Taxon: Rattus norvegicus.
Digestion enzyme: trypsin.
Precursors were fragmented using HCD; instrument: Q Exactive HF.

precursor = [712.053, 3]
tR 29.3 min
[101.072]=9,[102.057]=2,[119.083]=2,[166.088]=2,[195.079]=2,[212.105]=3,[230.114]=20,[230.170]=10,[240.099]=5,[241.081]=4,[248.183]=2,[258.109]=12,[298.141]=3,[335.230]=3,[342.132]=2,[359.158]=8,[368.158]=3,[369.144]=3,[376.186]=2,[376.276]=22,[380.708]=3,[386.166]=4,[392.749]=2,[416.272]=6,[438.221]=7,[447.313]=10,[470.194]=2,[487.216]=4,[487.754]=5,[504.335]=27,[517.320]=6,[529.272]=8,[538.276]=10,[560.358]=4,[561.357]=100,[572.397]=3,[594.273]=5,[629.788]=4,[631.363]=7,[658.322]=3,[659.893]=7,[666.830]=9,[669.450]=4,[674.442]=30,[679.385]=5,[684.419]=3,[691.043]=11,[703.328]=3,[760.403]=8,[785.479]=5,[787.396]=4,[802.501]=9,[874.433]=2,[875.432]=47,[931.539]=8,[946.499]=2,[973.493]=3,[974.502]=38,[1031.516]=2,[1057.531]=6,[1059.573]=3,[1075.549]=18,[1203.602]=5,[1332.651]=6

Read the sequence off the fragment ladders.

The precursor ion (m/z 712.053, charge 3+) has a neutral mass of 2133.137 Da.

Beginning at water plus a proton (19.018), read the y ions from the C-terminus:
y1 376.276: +357.258 = K(+229.16)
y2 447.313: +71.037 = A
y3 504.335: +57.022 = G
y4 561.357: +57.022 = G
y5 674.442: +113.085 = L/I
y6 802.501: +128.059 = Q
y7 931.539: +129.038 = E
What remains between the final y ion and the whole peptide (MH+)? 1202.61 = a gap (residues unknown)

In the b series, reading runs from the N-terminus and begins at a proton (1.007):
b2 416.272: +415.265 = perhaps S + V, after taking off the terminal +229.16 (order unknown)
b3 517.320: +101.048 = T
b4 631.363: +114.043 = N
b5 760.403: +129.040 = E
b6 875.432: +115.029 = D
b7 974.502: +99.070 = V
b8 1075.549: +101.047 = T
b9 1203.602: +128.053 = Q
b10 1332.651: +129.049 = E

The steps fix [415.265]TNEDVTQEQLGGAK[TMT6plex], where a mass stands for residues that they leave open. L is written for L/I.

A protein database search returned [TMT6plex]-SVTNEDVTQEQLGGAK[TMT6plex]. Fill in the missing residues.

Gap 415.265 -> [TMT6plex]-SV (415.263)
The whole peptide comes to 2133.132 Da, against 2133.137 measured.

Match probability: 0.99
Labelled peaks: y4 at 561.36 | b6 at 875.43 | b7 at 974.50 | y5 at 674.44 | y3 at 504.34 | y1 at 376.28 | internal TQ at 230.11 | b8 at 1075.55 | internal QE at 258.11 | y2 at 447.31 | whole tag at 230.17 | y6 at 802.50 | immonium Q at 101.07 | y7 at 931.54 | internal TQE at 359.16 | b5 at 760.40 | b4 at 631.36 | b10 at 1332.65 | b2 at 416.27 | b8-18 at 1057.53 | b3 at 517.32 | internal QE-18 at 240.10 | b9 at 1203.60 | y6-17 at 785.48 | internal QEQ at 386.17 | internal TQEQ at 487.22 | internal QEQ-18 at 368.16 | internal TQ-18 at 212.11 | immonium E at 102.06